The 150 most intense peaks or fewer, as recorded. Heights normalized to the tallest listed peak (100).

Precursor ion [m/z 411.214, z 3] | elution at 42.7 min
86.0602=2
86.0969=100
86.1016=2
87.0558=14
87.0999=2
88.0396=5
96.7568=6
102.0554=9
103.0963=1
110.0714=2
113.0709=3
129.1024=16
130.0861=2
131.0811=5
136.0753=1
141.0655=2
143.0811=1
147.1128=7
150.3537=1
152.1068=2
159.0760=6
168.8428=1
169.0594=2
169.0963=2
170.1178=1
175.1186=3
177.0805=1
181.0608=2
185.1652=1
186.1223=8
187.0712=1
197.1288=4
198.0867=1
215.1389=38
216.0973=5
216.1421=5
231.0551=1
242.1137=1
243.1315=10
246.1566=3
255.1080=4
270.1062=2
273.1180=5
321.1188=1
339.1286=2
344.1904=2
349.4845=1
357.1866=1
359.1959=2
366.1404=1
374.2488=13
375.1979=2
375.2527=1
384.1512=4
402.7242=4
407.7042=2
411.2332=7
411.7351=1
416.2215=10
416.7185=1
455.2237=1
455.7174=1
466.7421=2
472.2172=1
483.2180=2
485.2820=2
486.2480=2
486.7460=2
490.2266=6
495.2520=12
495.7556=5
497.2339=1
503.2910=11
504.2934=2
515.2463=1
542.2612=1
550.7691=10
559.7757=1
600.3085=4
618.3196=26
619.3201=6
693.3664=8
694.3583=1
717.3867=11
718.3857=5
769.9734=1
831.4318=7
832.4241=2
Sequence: LEGTNVDEARK
Match probability: 99%
Chemical formula: C50H86N16O20
Intensity explained: 79%
From protein: Succinate--CoA ligase [GDP-forming] subunit beta, mitochondrial (TRIADDRAFT_55336, B3RUL6)
Position in protein: 389-399
Peak identities: 147.11 y(1) | 374.25 y(3) | 503.29 y(4) | 618.32 y(5) | 717.39 y(6) | 359.20 y(6)^2 | 831.43 y(7) | 416.22 y(7)^2 | 466.74 y(8)^2 | 495.25 y(9)^2 | 559.78 y(10)^2 | 243.13 b(2) | 515.25 b(5) | 129.10 y(1)-H2O | 130.09 y(1)-NH3 | 485.28 y(4)-H2O | 600.31 y(5)-H2O | 407.70 y(7)-NH3^2 | 486.25 y(9)-H2O^2 | 486.75 y(9)-NH3^2 | 550.77 y(10)-H2O^2 | 497.23 b(5)-H2O | 215.14 a(2) | 131.08 internal GT-CO | 141.07 internal GT-H2O | 159.08 internal GT | 169.06 internal EG-H2O | 187.07 internal EG | 198.09 internal TN-H2O | 216.10 internal TN | 255.11 internal GTN-H2O | 273.12 internal GTN | 357.19 internal EAR | 472.22 internal DEAR | 86.10 immonium L/I | 87.06 immonium N | 88.04 immonium D | 102.06 immonium E | 87.10 immonium L/I M+1 | 216.14 a(2) M+1 | 375.25 y(3) M+1 | 495.76 y(9)^2 M+1 | 504.29 y(4) M+1 | 619.32 y(5) M+1 | 718.39 y(6) M+1

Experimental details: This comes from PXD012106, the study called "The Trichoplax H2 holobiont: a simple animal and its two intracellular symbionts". Taxonomy: Trichoplax sp. H2. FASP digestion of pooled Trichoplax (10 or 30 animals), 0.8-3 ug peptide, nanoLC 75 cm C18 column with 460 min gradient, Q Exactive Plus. The sample: material: whole animals. Proteins were digested with trypsin. Peptides were fragmented with HCD.